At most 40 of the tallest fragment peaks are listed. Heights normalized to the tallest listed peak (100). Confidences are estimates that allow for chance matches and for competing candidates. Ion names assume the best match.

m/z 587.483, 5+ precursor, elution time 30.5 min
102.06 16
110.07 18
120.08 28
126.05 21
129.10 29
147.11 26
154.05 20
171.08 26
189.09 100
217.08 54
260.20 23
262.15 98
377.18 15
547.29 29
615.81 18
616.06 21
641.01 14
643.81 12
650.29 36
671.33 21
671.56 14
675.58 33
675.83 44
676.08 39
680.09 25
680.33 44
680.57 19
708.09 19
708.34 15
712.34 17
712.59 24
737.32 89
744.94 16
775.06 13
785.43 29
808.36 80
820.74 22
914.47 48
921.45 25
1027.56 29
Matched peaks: 262.15 [y2 +SR], 377.18 [y3 +D], 547.29 [y5 +GI], 650.29 [y6 +C], 737.32 [y7 +S], 808.36 [y8 +A], 921.45 [y9 +L], 641.01 [y18^3+], 775.06 [y22^3+], 820.74 [y23^3+ +H], 217.08 [b2 +SE], 189.09 [a2], 102.06 [imm E], 110.07 [imm H], 120.08 [imm F]
ID: SEEQHGSEENGGIRINKFLASCGIDSR (confidence 90%)
Bonds covered: 11 of 26; From protein: Pseudouridine synthase (Amuc_0242, B2UMD6); Measured neutral mass: 2932.379 Da; Order not shown by the fragments: S1-E2, E3-Q4, G6-E9, N10-F18, G23-I24, S26-R27

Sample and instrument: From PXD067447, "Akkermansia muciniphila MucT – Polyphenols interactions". Sample organism: Akkermansia muciniphila ATCC BAA-835. Sample details: strain: MucT (ATCC BAA-835); material: cells; medium: basal medium; treatment: vehicle control; time: 21 h. Enzymatic digestion was performed using trypsin. These are HCD spectra acquired on Orbitrap Exploris 480.